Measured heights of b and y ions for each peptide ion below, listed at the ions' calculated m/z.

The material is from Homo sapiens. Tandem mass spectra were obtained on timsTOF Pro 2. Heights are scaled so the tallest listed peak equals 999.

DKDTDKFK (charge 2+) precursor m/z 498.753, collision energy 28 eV
244.1292  586 = b(2) / 294.1812  773 = y(2) / 422.2762  706 = y(3) / 460.2038  586 = b(4) / 537.3031  999 = y(4) /
575.2308  932 = b(5) / 638.3508  400 = y(5) / 703.3257  626 = b(6) / 753.3777  613 = y(6)

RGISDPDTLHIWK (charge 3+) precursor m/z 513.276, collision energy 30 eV
292.1712  43 = y(4)(2+) / 327.2139  197 = b(3) / 333.1921  178 = y(2) / 414.2459  108 = b(4) / 421.7038  135 = b(8)(2+) /
446.2762  120 = y(3) / 505.2769  89 = y(8)(2+) / 529.2729  999 = b(5) / 546.7753  217 = b(10)(2+) / 583.3351  46 = y(4) /
626.3256  85 = b(6) / 696.4191  194 = y(5) / 741.3526  302 = b(7) / 797.4669  89 = y(6) / 842.4003  39 = b(8) /
912.4938  364 = y(7) / 955.4843  120 = b(9) / 1124.5735  46 = y(9)

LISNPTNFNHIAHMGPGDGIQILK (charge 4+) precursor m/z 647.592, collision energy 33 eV
501.3395  129 = y(4) / 614.4236  526 = y(5) / 786.4720  999 = y(7) / 824.4067  344 = b(15)(2+) / 843.4935  311 = y(8) /
901.4438  473 = b(17)(2+) / 924.4829  440 = y(17)(2+) / 940.5462  709 = y(9) / 997.5677  247 = y(10) / 1032.0282  644 = y(19)(2+) /
1080.5546  107 = y(20)(2+) / 1128.6082  140 = y(11) / 1265.6671  247 = y(12) / 1336.7042  623 = y(13)